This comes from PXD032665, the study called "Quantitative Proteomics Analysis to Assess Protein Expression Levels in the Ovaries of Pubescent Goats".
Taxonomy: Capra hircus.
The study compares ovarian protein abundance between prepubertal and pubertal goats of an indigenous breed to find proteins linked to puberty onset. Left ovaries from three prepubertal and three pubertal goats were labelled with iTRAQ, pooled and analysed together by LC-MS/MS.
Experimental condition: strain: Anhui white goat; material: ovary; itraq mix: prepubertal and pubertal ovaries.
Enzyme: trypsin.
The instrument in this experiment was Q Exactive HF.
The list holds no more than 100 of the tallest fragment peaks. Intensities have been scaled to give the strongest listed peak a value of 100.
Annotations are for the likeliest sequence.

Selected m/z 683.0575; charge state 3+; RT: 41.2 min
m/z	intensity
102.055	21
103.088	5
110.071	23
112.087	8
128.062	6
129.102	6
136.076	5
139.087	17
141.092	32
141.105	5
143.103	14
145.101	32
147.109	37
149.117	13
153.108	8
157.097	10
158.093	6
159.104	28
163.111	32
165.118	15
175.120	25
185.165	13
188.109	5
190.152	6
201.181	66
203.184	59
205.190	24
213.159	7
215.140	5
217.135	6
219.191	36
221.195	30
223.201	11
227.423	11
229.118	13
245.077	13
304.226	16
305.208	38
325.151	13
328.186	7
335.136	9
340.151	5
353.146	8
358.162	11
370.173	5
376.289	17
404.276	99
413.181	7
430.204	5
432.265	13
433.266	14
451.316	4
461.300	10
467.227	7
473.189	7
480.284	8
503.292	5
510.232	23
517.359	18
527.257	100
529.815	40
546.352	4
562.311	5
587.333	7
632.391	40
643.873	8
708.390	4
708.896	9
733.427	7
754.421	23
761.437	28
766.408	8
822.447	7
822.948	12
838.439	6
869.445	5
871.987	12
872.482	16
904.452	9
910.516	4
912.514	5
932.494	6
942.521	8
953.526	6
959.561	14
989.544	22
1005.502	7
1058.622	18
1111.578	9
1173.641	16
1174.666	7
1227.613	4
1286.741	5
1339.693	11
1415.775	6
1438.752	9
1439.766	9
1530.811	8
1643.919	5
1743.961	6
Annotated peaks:
175.120 y1
430.204 y4
527.257 y5
959.561 y6
480.284 y6(2+)
1058.622 y7
529.815 y7(2+)
1173.641 y8
587.333 y8(2+)
1286.741 y9
643.873 y9(2+)
1415.775 y10
708.390 y10(2+)
1530.811 y11
1643.919 y12
822.447 y12(2+)
404.276 b1
517.359 b2
632.391 b3
761.437 b4
989.544 b6
158.093 y1-NH3
413.181 y4-NH3
510.232 y5-NH3
942.521 y6-NH3
376.289 a1
328.186 int. LDV
340.151 int. IDE-H2O
353.146 int. PD(-h2o)GT
358.162 int. IDE
473.189 int. DELD
102.055 immonium E
112.087 immonium R-NH3
822.948 y12(2+) M+1
What it could be:
  (itraq8)-VIDELDVK(itraq8)PD(-h2o)GTR: 80%
  (itraq8)-VIDELDVK(itraq8)PDGT(-h2o)R: 10%